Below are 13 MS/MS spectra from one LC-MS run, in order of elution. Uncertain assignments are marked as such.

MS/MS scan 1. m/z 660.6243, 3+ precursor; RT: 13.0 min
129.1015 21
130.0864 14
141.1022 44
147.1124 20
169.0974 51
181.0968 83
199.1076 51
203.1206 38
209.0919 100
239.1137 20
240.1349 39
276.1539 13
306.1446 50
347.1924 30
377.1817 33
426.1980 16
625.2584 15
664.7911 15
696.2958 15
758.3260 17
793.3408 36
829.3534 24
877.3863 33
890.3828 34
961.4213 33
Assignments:
  129.1015 y1-H2O
  130.0864 y1-NH3
  141.1022 PA-CO internal
  147.1124 y1
  169.0974 PA internal
  199.1076 a2
  209.0919 b2-H2O
  239.1137 TH internal
  240.1349 PAA internal
  276.1539 y2
  306.1446 b3-H2O
  347.1924 y3
  377.1817 b4-H2O
  426.1980 PAAAD internal
  664.7911 y12(2+)
  793.3408 y15(2+)
  877.3863 y17(2+)
  961.4213 y9
Rank 1: EPPAAADTHEAGDQNEAEK
P(correct): 0.90
Molecular formula: C80H122N24O35; Mass error: +0.3 ppm

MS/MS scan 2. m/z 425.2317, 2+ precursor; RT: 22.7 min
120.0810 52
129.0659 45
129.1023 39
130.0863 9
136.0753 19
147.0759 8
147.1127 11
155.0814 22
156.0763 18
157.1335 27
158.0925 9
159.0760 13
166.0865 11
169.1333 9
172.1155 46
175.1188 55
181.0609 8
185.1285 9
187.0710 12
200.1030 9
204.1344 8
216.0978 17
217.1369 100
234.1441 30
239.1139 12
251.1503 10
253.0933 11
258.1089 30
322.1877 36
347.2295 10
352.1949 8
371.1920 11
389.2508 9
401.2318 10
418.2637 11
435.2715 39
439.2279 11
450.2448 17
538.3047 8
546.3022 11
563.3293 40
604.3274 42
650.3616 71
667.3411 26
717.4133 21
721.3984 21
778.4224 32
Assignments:
  120.0810 imm. F
  129.0659 b2
  158.0925 y1-NH3
  175.1188 y1
  200.1030 b3
  216.0978 GAS internal
  322.1877 y2
  352.1949 y6-H2O(2+)
  435.2715 y3
  546.3022 y4-NH3
  563.3293 y4
  650.3616 y5
  721.3984 y6
  778.4224 y7
Rank 1: AGASQLFR
P(correct): 0.99
Molecular formula: C37H60N12O11; Mass error: -1.9 ppm; Species: Mus musculus

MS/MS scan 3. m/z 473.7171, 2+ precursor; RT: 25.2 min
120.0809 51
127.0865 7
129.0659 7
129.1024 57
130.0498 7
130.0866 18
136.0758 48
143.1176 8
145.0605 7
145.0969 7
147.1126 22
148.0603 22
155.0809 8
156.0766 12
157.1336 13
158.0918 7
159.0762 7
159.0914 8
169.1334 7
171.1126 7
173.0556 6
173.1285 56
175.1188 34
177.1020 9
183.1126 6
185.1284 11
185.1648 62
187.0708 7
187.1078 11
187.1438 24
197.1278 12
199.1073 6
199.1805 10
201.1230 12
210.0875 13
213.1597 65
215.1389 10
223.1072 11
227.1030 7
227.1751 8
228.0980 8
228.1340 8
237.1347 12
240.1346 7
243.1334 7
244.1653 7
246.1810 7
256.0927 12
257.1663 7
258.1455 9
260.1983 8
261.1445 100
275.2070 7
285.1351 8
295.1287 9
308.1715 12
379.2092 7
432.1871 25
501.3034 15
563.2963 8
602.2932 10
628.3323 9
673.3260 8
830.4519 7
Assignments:
  120.0809 imm. F
  130.0498 y1-H2O
  145.0605 a2
  148.0603 y1
  173.0556 b2
  256.0927 b3-H2O
  295.1287 y2
  432.1871 y3
  602.2932 y5
  673.3260 y6
Rank 1: DGTAAVHFE
P(correct): 0.90
Molecular formula: C41H59N11O15; Mass error: +0.5 ppm; Species: Mus musculus

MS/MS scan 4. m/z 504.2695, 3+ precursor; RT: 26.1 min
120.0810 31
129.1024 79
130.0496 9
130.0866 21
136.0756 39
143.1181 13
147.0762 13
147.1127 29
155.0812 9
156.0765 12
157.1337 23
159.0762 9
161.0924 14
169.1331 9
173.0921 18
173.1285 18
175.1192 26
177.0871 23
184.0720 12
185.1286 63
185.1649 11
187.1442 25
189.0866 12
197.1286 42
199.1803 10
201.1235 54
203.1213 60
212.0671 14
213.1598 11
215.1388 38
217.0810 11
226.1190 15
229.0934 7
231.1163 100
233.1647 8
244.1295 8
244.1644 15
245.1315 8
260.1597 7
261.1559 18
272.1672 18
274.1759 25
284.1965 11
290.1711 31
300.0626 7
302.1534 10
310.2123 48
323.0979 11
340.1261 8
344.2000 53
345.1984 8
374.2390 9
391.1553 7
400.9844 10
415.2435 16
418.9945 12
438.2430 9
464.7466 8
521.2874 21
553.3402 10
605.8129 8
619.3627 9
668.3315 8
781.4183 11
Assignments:
  129.1024 y1-H2O
  130.0866 y1-NH3
  147.1127 y1
  212.0671 b2-NH3
  229.0934 b2
  244.1295 y2-NH3
  261.1559 y2
  340.1261 b3-NH3
  374.2390 y3
  464.7466 y8(2+)
  521.2874 y9(2+)
Rank 1: NNQLLRPDADLNK
P(correct): 0.90
Molecular formula: C63H107N21O22; Mass error: -2.2 ppm; Species: Mus musculus

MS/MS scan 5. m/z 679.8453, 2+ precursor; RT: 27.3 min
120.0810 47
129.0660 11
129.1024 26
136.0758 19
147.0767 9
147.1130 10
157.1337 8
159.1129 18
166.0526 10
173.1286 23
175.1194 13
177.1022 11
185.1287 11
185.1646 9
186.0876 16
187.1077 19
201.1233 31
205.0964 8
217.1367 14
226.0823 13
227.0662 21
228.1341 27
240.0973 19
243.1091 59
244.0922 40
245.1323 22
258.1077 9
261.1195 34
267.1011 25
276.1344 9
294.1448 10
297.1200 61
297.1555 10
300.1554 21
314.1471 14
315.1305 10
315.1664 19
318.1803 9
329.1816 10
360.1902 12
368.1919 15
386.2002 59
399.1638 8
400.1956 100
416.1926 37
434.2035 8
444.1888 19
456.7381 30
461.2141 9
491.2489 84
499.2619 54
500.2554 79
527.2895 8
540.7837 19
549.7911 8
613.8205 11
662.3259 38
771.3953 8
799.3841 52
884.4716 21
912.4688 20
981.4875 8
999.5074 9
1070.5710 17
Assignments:
  136.0758 imm. Y
  159.1129 SV-CO internal
  173.1286 IS-CO internal
  187.1077 SV internal
  201.1233 IS internal
  228.1341 VQ internal
  243.1091 y2-H2O
  244.0922 y2-NH3
  261.1195 y2
  297.1555 SVQ-H2O internal
  315.1664 SVQ internal
  360.1902 y3
  400.1956 b6(2+)
  456.7381 b7(2+)
  491.2489 b8-H2O(2+)
  499.2619 b4
  500.2554 b8(2+)
  540.7837 b9-H2O(2+)
  549.7911 b9(2+)
  613.8205 b10(2+)
  662.3259 b5
  771.3953 a6
  799.3841 b6
  884.4716 a7
  912.4688 b7
  981.4875 b8-H2O
  999.5074 b8
Rank 1: NRLDYHISVQN
P(correct): 0.99
Molecular formula: C58H91N19O19; Mass error: +1.6 ppm; Species: Mus musculus

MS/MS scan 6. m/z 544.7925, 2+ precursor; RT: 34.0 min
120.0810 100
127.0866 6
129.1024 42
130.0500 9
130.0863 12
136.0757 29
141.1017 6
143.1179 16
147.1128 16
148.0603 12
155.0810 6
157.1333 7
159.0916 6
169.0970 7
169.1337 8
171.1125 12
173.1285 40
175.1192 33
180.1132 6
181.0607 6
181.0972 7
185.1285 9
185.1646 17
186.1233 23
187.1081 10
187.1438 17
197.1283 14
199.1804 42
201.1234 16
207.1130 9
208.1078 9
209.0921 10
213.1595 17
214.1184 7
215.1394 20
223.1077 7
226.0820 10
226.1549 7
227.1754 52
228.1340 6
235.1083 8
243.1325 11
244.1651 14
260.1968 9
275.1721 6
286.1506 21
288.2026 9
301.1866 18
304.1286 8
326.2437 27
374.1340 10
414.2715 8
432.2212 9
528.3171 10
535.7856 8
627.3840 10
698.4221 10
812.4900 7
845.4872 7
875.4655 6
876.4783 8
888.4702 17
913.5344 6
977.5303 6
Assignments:
  120.0810 imm. F
  129.1024 y1-H2O
  130.0863 y1-NH3
  147.1128 y1
  226.0820 b2-H2O
  226.1549 y2-H2O
  244.1651 y2
  301.1866 y3
  374.1340 b3-NH3
  414.2715 y4
  432.2212 FAVN internal
  528.3171 y5
  535.7856 precursor-H2O(2+)
  627.3840 y6
  698.4221 y7
  845.4872 y8
Rank 1: QDFAVNLGPK
P(correct): 0.99
Molecular formula: C49H77N13O15; Mass error: +3.9 ppm; Species: Mus musculus

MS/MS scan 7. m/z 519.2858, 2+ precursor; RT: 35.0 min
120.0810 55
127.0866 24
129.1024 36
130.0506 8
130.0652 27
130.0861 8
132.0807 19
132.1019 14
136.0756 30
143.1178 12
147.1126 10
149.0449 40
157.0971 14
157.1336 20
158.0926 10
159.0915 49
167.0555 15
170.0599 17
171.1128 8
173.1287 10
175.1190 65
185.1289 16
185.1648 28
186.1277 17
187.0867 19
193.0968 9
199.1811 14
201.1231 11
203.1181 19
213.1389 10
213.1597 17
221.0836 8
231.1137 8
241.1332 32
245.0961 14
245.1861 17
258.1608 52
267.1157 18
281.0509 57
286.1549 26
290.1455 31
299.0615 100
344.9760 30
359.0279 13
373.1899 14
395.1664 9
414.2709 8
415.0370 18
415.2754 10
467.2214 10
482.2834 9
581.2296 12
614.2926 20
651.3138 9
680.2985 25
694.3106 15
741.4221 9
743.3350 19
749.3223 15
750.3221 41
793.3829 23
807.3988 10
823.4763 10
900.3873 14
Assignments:
  129.1024 a2
  132.1019 y1
  157.0971 b2
  245.1861 y2
  680.2985 b7
  793.3829 b8
Rank 1: VGEGEHAILL
P(correct): 0.50

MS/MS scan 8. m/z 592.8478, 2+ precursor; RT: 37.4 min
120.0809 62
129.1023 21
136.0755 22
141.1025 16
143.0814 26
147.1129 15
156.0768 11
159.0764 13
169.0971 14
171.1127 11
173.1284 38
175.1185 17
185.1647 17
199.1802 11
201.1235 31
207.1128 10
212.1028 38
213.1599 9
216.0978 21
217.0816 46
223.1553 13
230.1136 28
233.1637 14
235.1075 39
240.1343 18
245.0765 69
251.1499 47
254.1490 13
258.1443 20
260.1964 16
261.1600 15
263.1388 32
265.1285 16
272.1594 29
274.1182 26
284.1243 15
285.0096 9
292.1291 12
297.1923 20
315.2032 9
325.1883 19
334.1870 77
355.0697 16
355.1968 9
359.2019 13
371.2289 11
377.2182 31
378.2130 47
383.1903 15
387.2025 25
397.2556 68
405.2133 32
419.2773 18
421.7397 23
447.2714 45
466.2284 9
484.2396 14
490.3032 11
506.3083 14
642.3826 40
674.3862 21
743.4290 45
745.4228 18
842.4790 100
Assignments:
  129.1023 y1-H2O
  143.0814 b2
  147.1129 y1
  212.1028 b3-H2O
  230.1136 b3
  260.1964 y2
  325.1883 b4-H2O
  642.3826 y6
  743.4290 y7
Rank 1: AASLVTPADVIK
P(correct): 0.90
Molecular formula: C53H93N13O17; Mass error: -0.2 ppm

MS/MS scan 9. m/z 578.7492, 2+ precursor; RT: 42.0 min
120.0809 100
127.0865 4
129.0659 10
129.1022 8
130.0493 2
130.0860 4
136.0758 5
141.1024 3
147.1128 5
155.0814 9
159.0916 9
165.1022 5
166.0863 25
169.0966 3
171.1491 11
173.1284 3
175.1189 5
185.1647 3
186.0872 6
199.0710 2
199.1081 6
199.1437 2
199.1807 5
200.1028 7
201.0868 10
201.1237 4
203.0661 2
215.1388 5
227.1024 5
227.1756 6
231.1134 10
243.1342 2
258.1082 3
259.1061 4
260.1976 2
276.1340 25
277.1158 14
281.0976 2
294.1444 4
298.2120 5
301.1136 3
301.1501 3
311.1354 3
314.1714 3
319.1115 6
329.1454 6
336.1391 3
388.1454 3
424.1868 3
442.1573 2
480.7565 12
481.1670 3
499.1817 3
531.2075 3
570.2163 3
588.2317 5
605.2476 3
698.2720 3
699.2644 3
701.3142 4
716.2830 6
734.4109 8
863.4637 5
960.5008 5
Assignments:
  120.0809 imm. F
  129.0659 b2
  166.0863 y1
  186.0872 GQ internal
  200.1028 b3
  201.0868 AE internal
  203.0661 SD internal
  258.1082 GAE internal
  276.1340 y2-H2O
  277.1158 y2-NH3
  294.1444 y2
  301.1136 DGQ internal
  301.1501 a4
  311.1354 b4-H2O
  329.1454 b4
  388.1454 SDGQ internal
  424.1868 y3-NH3
  531.2075 b6
  570.2163 b7-H2O
  588.2317 b7
  698.2720 b8-H2O
  699.2644 b8-NH3
  716.2830 b8
Rank 1: AGAESDGQFQF
P(correct): 0.99
Molecular formula: C50H69N13O19; Mass error: +0.5 ppm; Species: Mus musculus

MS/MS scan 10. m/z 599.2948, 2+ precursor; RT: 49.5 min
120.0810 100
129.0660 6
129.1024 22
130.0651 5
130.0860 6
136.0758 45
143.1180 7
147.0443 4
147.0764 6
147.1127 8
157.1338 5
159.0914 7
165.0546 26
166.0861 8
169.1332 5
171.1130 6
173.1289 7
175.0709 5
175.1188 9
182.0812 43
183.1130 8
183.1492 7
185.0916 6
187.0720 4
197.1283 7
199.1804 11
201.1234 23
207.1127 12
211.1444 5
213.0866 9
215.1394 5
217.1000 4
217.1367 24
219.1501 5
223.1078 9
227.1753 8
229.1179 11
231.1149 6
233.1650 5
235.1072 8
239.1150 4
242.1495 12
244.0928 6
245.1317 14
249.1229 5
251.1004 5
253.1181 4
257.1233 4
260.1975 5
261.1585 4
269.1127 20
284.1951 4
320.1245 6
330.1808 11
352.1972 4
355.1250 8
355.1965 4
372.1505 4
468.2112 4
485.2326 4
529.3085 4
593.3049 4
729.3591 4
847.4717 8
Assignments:
  136.0758 imm. Y
  182.0812 y1
  217.1367 a2
  245.1317 b2
  251.1004 y2-H2O
  269.1127 y2
  372.1505 QQD internal
  485.2326 LQQD internal
  729.3591 b6
Rank 1: MLLQQDLSSY
P(correct): 0.70

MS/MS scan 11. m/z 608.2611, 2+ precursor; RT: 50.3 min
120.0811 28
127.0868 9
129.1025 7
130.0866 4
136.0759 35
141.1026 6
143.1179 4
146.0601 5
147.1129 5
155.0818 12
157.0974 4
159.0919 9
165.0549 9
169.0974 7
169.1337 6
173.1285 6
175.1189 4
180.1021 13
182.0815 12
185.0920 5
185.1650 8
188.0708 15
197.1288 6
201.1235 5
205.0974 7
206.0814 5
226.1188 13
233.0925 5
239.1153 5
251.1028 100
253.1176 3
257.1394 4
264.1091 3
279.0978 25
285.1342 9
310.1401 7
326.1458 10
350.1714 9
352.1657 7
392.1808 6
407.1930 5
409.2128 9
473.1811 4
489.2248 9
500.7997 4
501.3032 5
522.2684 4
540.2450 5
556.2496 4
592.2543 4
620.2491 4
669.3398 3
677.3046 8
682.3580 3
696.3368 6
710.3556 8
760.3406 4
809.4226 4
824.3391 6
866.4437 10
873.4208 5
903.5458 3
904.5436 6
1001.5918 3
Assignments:
  120.0811 imm. F
  136.0759 imm. Y
  159.0919 imm. W
  205.0974 y1
  239.1153 TH internal
  251.1028 a2
  257.1394 HF-CO internal
  279.0978 b2
  285.1342 HF internal
  326.1458 STH internal
  352.1657 y2
  392.1808 b3
  473.1811 M[+15.9949]STH internal
  489.2248 y3
  677.3046 y5
  760.3406 y6-CH4SO
  824.3391 y6
  873.4208 y7-CH4SO
Rank 1: DYLM[+15.9949]STHFW
P(correct): 0.85
Molecular formula: C57H74N12O16S; Mass error: +0.8 ppm; Species: Mus musculus

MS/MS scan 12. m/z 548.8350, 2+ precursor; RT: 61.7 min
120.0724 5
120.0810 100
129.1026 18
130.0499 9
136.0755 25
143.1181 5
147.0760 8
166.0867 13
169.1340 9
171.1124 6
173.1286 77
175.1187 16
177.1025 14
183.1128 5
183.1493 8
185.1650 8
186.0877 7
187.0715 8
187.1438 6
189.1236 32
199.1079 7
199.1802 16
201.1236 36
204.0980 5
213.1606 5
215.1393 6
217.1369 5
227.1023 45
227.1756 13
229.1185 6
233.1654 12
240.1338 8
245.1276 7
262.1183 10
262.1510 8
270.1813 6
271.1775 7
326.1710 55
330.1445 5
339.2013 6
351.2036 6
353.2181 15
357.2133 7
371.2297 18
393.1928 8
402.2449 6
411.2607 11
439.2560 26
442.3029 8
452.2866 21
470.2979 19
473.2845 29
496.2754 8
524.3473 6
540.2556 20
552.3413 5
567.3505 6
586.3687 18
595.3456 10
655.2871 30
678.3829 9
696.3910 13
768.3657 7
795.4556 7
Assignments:
  171.1124 y2-H2O
  173.1286 a2
  183.1128 b2-H2O
  189.1236 y2
  201.1236 b2
  270.1813 VLG internal
  326.1710 VPE internal
  353.2181 b4-H2O
  371.2297 b4
  439.2560 PEVL internal
  442.3029 a5
  452.2866 b5-H2O
  470.2979 b5
  552.3413 PEVLL internal
  567.3505 b6
  678.3829 b7-H2O
  696.3910 b7
  795.4556 b8
Rank 1: TVLGVPEVLLG
P(correct): 0.99
Molecular formula: C51H89N11O15; Mass error: +1.4 ppm; Species: Mus musculus

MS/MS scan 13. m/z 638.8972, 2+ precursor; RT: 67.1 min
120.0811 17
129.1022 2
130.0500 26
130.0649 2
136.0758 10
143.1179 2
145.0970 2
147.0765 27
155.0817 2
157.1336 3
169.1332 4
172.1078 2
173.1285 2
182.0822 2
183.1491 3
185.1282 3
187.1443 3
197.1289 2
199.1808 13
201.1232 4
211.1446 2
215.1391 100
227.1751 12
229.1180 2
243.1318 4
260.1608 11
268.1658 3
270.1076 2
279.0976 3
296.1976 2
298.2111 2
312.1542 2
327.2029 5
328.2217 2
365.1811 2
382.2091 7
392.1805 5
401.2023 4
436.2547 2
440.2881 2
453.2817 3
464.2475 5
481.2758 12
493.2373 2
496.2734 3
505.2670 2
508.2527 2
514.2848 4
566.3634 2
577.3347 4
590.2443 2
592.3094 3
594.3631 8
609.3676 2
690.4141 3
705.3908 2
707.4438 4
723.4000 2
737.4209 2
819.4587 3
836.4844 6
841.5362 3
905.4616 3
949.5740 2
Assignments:
  197.1289 y2-H2O
  199.1808 a2
  215.1391 y2
  227.1751 b2
  268.1658 PGL internal
  327.2029 LNV internal
  328.2217 y3
  382.2091 PGLN internal
  440.2881 LNVL internal
  481.2758 PGLNV internal
  594.3631 PGLNVL internal
  737.4209 b7
  819.4587 b8-NH3
  836.4844 b8
  949.5740 b9
Rank 1: ILEPGLNVLIPV
P(correct): 0.75

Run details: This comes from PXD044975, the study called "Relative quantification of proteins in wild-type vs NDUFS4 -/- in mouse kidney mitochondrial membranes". The material is from Mus musculus. The study examines how loss of complex I subunit NDUFS4, in a mouse model of Leigh syndrome, affects complex I structure, assembly and function. This dataset gives label-free relative quantification of proteins in kidney mitochondrial membranes from wild-type and ndufs4 knockout littermates, with repeated injections of one sample per genotype. Kidney mitochondrial membranes (20 µg) digested with trypsin in 0.5% deoxycholate for 48 h; deoxycholate removed by ethyl acetate extraction; nano C18 reverse-phase LC, 84 min gradient; Q Exactive Plus, HCD top-10 DDA, label-free. Sample details: material: kidney mitochondrial membranes; genotype: Ndufs4 knockout (-/-); health: Leigh syndrome model; time: age 4-5 weeks. The sample was digested using trypsin. Ion dissociation was performed by HCD.